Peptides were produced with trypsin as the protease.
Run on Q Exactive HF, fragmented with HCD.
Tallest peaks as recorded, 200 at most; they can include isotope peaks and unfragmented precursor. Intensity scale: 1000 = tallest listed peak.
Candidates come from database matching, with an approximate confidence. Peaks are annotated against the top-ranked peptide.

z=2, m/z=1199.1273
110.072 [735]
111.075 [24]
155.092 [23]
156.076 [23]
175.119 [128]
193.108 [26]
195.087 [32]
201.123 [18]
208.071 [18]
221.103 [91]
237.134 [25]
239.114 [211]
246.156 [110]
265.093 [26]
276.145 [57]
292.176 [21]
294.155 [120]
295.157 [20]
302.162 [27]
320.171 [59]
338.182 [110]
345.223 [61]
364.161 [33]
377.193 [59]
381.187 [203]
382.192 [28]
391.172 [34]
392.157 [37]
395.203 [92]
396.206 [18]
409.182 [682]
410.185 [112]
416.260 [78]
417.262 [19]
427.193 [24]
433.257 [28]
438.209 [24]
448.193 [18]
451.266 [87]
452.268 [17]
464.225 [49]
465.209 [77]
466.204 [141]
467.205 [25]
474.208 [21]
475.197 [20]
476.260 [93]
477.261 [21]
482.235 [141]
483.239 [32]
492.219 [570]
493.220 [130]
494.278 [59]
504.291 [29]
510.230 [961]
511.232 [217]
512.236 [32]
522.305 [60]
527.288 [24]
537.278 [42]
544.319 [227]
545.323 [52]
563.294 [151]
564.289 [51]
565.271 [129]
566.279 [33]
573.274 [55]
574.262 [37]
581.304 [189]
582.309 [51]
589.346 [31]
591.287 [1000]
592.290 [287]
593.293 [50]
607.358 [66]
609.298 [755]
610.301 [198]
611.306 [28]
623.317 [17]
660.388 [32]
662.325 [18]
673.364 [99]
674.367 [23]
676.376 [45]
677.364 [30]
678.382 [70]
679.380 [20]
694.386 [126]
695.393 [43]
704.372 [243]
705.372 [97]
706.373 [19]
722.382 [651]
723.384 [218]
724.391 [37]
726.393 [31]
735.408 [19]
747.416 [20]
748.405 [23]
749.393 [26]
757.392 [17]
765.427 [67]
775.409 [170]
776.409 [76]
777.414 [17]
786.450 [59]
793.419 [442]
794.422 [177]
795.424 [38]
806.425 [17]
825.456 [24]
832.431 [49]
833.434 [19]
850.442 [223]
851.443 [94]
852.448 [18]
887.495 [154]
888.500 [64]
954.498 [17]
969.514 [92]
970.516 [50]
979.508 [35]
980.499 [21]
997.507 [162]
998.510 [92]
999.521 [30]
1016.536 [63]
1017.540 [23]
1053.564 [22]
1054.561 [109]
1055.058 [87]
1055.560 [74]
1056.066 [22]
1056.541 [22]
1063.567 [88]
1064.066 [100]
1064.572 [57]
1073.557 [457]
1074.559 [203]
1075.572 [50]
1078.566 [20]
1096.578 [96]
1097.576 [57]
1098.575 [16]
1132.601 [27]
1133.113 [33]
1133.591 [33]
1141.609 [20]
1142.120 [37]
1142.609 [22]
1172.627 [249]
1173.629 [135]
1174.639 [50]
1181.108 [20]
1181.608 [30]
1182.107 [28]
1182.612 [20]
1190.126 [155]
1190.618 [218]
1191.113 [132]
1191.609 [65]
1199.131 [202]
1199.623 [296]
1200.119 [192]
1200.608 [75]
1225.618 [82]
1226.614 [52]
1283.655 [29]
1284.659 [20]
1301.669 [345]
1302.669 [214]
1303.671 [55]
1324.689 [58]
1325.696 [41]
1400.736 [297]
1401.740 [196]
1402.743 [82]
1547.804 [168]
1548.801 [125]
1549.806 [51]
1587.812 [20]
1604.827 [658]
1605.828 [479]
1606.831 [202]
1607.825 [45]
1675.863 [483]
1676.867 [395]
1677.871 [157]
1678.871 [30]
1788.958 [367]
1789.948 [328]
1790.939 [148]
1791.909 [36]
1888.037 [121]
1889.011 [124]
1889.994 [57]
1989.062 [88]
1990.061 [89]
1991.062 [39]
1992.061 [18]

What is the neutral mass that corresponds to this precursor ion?
2396.240 Da; that is (m/z − 1.00728) times 2.

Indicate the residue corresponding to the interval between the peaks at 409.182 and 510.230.
The peaks are 101.048 apart, matching threonine (T) with residue mass 101.048.

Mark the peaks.
175.119 [y1 +R], 246.156 [y2 +A], 345.223 [y3 +V], 416.260 [y4 +A], 544.319 [y5 +Q], 673.364 [y6 +E], 786.450 [y7 +L], 887.495 [y8 +T], 1016.536 [y9 +E], 1073.557 [y10 +G], 1172.627 [y11 +V], 1301.669 [y12 +E], 1400.736 [y13 +V], 1547.804 [y14 +F], 1604.827 [y15 +G], 1675.863 [y16 +A], 1788.958 [y17 +L], 1989.062 [y19 +TV], 1063.567 [y20(2+) +H], 1141.609 [y22(2+) +GV], 409.182 [b4], 510.230 [b5 +T], 609.298 [b6 +V], 722.382 [b7 +L], 793.419 [b8 +A], 850.442 [b9 +G], 997.507 [b10 +F], 1096.578 [b11 +V], 1225.618 [b12 +E], 1324.689 [b13 +V], 527.288 [y5-NH3], 1283.655 [y12-H2O], 1587.812 [y15-NH3], 1054.561 [y20-H2O(2+)], 1132.601 [y22-H2O(2+)], 391.172 [b4-H2O], 392.157 [b4-NH3], 492.219 [b5-H2O], 591.287 [b6-H2O], 704.372 [b7-H2O], 775.409 [b8-H2O], 832.431 [b9-H2O], 1078.566 [b11-H2O], 381.187 [a4], 482.235 [a5], 581.304 [a6], 694.386 [a7], 765.427 [a8], 969.514 [a10], 1190.126 [prec-H2O(2+)], 1199.131 [prec(2+)], 201.123 [int TV], 221.103 [int HT-H2O], 237.134 [int VH], 239.114 [int HT], 294.155 [int GVH], 320.171 [int VHT-H2O], 338.182 [int VHT], 395.203 [int GVHT], 451.266 [int HTVL], 110.072 [Imm-H], 111.075 [Imm-H isotope], 295.157 [int GVH isotope], 382.192 [a4 isotope], 396.206 [int GVHT isotope], 410.185 [b4 isotope], 417.262 [y4 isotope], 452.268 [int HTVL isotope], 483.239 [a5 isotope], 493.220 [b5-H2O isotope], 511.232 [b5 isotope], 512.236 [b5 2nd isotope], 545.323 [y5 isotope], 582.309 [a6 isotope], 592.290 [b6-H2O isotope], 593.293 [b6-H2O 2nd isotope], 610.301 [b6 isotope], 611.306 [b6 2nd isotope], 674.367 [y6 isotope], 695.393 [a7 isotope], 705.372 [b7-H2O isotope], 706.373 [b7-H2O 2nd isotope], 723.384 [b7 isotope], 724.391 [b7 2nd isotope], 776.409 [b8-H2O isotope], 777.414 [b8-H2O 2nd isotope], 794.422 [b8 isotope], 795.424 [b8 2nd isotope], 833.434 [b9-H2O isotope], 851.443 [b9 isotope], 852.448 [b9 2nd isotope], 888.500 [y8 isotope], 970.516 [a10 isotope], 998.510 [b10 isotope], 999.521 [b10 2nd isotope], 1017.540 [y9 isotope], 1055.058 [y20-H2O(2+) isotope], 1055.560 [y20-H2O(2+) 2nd isotope], 1056.066 [y20-H2O(2+) 3rd isotope], 1064.066 [y20(2+) isotope], 1064.572 [y20(2+) 2nd isotope], 1074.559 [y10 isotope], 1097.576 [b11 isotope], 1098.575 [b11 2nd isotope], 1142.120 [y22(2+) isotope], 1173.629 [y11 isotope], 1174.639 [y11 2nd isotope], 1190.618 [prec-H2O(2+) isotope], 1191.113 [prec-H2O(2+) 2nd isotope], 1191.609 [prec-H2O(2+) 3rd isotope], 1199.623 [prec(2+) isotope], 1200.119 [prec(2+) 2nd isotope], 1226.614 [b12 isotope], 1284.659 [y12-H2O isotope], 1302.669 [y12 isotope], 1303.671 [y12 2nd isotope], 1325.696 [b13 isotope], 1401.740 [y13 isotope], 1402.743 [y13 2nd isotope], 1548.801 [y14 isotope], 1549.806 [y14 2nd isotope], 1605.828 [y15 isotope], 1606.831 [y15 2nd isotope], 1607.825 [y15 3rd isotope], 1676.867 [y16 isotope], 1677.871 [y16 2nd isotope], 1678.871 [y16 3rd isotope], 1789.948 [y17 isotope], 1790.939 [y17 2nd isotope], 1990.061 [y19 isotope], 1991.062 [y19 2nd isotope], 1992.061 [y19 3rd isotope]

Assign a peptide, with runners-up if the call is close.
1) N[Deamidated]GVHTVLAGFVEVGETLEQAVAR 0.98

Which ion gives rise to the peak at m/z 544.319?
What appears at m/z 544.319 is y5, namely the last 5 residues (QAVAR), charge 1+.

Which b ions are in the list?
b4, b5, b6, b7, b8, b9, b10, b11, b12 and b13.

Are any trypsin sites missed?
Missed cleavages: none.

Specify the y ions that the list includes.
y1, y2, y3, y4, y5, y6, y7, y8, y9, y10, y11, y12, y13, y14, y15, y16, y17, y19, y20 and y22.